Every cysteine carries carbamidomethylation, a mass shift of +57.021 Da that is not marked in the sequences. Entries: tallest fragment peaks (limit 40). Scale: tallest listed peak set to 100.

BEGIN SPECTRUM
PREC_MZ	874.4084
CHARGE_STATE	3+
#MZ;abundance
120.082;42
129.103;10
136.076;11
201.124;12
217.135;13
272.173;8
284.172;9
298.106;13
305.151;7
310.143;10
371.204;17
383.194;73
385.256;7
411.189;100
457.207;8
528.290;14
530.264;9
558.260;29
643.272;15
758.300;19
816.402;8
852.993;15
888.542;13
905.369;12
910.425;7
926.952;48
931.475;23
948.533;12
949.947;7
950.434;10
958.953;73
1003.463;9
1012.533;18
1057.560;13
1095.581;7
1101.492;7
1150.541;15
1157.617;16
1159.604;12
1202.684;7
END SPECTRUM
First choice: (pyro)-QADLFFPPDFADDFPVAM(ox)QVSHK
Estimated confidence: probable, 90%
PTMs: cyclisation to pyroglutamate on the N-terminus and oxidation on M18; Chemical formula: C122H169N27O36S; Calculated monoisotopic mass: 2620.1944 Da; Mass error: +3.4 ppm; Cleavages seen: 10 of 22; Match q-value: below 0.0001; Residues whose order the peaks leave open: Q1-D3, P8-D13, P15-V16, A17-V20, H22-K23
Marked peaks: 411.189 is b4 | 958.953 is y17^2+ | 383.194 is a4 | 926.952 is y17-64^2+ | 120.082 is F immonium | 558.260 is b5 | 1012.533 is y9 | 371.204 is y3 | 643.272 is internal-PPDFAD | 298.106 is b3 | 948.533 is y9-64 | 1159.604 is y10 | 310.143 is internal-PPD | 129.103 is y1-18 | 950.434 is y17-17^2+ | 530.264 is a5 | 284.172 is y2 | 816.402 is y7 | 949.947 is y17-18^2+ | 910.425 is y16^2+

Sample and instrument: Biological source: Arabidopsis thaliana. Experimental condition: strain: Col-0; genotype: wild type; material: seedlings (cotyledons); treatment: lincomycin; time: 6 days after sowing; extract: soluble protein fraction. The peptides come from proteins digested with trypsin. The mass spectrometer used for acquisition was Q Exactive.